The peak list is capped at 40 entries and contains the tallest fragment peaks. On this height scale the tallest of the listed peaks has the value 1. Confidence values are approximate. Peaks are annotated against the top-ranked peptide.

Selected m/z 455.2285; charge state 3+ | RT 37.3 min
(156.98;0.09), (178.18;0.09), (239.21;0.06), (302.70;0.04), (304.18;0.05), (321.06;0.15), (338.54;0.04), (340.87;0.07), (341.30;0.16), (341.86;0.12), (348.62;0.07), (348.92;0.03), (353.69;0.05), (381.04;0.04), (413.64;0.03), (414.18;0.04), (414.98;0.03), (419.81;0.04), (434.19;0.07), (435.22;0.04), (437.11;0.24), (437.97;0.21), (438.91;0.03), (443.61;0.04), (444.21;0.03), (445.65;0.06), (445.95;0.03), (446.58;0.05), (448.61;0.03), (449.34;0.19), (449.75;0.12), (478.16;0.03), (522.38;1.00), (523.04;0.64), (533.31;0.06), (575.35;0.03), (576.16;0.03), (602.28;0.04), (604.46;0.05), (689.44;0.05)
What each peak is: [(434.19, "y3 +MKR"), (533.31, "y4 +V"), (604.46, "y5 +A"), (522.38, "y10++"), (602.28, "y11++ +C(cam)"), (321.06, "b2 +C(cam)C(cam)"), (576.16, "b5 +PSA"), (689.44, "b6 +L"), (156.98, "y1-H2O"), (449.34, "precursor-H2O+++")]
Candidates, best first: {"C(cam)C(cam)PSALAAVMKR": "99%"}
Chemical formula: C55H98N18O16S3; Calculated mass: 1362.6570 Da; Mass error: +4.9 ppm; Matched intensity: 40%; Bond coverage: 7 of 11; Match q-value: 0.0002; Observed mass: 1362.664 Da; Order taken from the database: P3-A5, M10-R12

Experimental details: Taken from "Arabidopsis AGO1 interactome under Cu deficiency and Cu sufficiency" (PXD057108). Taxonomy: Arabidopsis thaliana. Sample conditions: strain: Col-0; material: seedlings; time: 12 days growth; extract: Strep-Tactin affinity purification of TST-AGO1 complexes. Digestion was done with trypsin. Run on Orbitrap Fusion, fragmented with CID. Fragments were measured at unit resolution, so match them within 0.5 m/z.